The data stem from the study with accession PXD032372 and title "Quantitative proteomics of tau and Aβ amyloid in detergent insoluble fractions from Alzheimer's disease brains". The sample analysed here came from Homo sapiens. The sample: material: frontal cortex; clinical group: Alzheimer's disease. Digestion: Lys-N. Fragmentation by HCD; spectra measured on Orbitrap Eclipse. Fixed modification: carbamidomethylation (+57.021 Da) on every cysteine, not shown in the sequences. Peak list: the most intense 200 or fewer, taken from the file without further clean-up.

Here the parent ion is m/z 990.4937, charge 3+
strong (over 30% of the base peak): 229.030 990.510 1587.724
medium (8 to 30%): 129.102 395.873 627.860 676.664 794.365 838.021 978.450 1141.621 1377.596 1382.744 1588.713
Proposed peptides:
1. KAKTQDGVALEIQPLNSQEGIDNEEKD - 0.60
Neutral mass: 2968.459 Da
Ions assigned:
y12 1377.596
y14 1587.724
y14++ 794.365
b11 1141.621
b12++ 627.860
b13 1382.744